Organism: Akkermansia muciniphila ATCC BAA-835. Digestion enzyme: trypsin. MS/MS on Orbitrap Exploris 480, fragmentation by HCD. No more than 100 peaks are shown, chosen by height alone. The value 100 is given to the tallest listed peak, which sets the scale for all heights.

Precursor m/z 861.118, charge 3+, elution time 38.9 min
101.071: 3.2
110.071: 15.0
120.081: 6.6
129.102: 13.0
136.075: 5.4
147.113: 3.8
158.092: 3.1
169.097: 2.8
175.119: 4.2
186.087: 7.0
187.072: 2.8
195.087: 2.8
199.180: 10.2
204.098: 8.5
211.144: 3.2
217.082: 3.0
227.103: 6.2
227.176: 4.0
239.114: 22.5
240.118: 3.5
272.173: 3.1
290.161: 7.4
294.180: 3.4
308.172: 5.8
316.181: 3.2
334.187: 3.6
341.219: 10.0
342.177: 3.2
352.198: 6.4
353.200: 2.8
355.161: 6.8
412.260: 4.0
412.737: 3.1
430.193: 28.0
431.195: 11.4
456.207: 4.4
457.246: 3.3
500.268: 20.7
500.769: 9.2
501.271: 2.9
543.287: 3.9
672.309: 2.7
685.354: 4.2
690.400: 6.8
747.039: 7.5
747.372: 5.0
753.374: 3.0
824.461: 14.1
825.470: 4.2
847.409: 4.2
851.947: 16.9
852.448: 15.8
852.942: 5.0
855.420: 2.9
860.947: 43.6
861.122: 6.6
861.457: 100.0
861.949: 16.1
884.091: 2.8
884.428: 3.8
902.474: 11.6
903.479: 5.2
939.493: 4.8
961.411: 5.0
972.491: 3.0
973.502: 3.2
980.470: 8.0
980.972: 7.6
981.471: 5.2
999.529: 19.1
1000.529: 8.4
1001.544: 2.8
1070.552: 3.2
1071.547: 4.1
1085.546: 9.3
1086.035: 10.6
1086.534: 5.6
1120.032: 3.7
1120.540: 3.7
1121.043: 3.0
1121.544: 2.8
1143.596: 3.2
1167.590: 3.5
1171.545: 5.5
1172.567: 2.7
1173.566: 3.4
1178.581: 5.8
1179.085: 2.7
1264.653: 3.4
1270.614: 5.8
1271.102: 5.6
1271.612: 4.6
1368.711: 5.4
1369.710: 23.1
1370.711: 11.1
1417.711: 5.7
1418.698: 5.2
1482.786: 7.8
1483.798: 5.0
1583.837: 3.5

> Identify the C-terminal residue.
Residue: arginine (R).

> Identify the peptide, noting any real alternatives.
- LINAPLPDDKSPFCAPPDGLTLMR: 0.90

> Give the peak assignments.
120.08 -> F immonium | 158.09 -> y1-NH3 | 175.12 -> y1 | 199.18 -> a2 | 227.18 -> b2 | 341.22 -> b3 | 412.26 -> b4 | 456.21 -> int PDDK | 500.27 -> y9++ | 500.77 -> y9++ 13C | 501.27 -> y9++ 13C2 | 690.40 -> y6 | 855.42 -> precursor-NH3+++ | 902.47 -> y8 | 903.48 -> y8 13C | 980.47 -> y18++ | 980.97 -> y18++ 13C | 981.47 -> y18++ 13C2 | 999.53 -> y9 | 1000.53 -> y9 13C | 1070.55 -> y10 | 1071.55 -> y10 13C | 1085.55 -> y20++ | 1173.57 -> y11 | 1417.71 -> y13
Probable co-eluting peptide: NAGVITSGTITETGLDLDPAIDGVPR (3+, m/z 861.45): 186.09 -> b2 | 272.17 -> y2 | 342.18 -> b4 | 543.29 -> y5 | 824.46 -> y8 | 939.49 -> y9